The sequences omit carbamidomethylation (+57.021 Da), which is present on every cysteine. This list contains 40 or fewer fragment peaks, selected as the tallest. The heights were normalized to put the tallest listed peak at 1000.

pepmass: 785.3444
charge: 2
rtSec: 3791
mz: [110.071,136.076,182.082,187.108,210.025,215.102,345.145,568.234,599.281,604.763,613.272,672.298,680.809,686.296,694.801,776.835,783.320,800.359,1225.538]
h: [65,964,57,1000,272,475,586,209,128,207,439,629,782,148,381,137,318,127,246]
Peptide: DVTDHSQKENAYY (90%)
Modified residues: none
Mass error: -0.0 ppm
Intensity explained: 73%
Backbone bonds with an ion: 5 of 12
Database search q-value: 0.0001
Residues whose order the peaks leave open: D1-V2, T3-H5, S6-Q7, K8-A11
Interpreted peaks: 182.082 (y1) | 345.145 (y2) | 215.102 (b2) | 568.234 (b5) | 783.320 (b7) | 1225.538 (b11) | 613.272 (b11(2+)) | 694.801 (b12(2+)) | 604.763 (b11-NH3(2+)) | 686.296 (b12-NH3(2+)) | 187.108 (a2) | 776.835 (p-NH3(2+)) | 110.071 (Imm-H) | 136.076 (Imm-Y)

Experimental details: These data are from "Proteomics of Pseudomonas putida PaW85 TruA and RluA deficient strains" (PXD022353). Species: Pseudomonas putida KT2440. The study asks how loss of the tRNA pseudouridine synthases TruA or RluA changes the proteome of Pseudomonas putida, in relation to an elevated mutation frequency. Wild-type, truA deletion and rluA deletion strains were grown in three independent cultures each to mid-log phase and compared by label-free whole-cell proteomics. Experimental condition: strain: PaW85 (KT2440 isogenic); material: whole cells; genotype: rluA deletion; medium: M9 glucose + casamino acids; time: mid-log phase. Proteins were cut into peptides with trypsin. Measured on LTQ Orbitrap XL.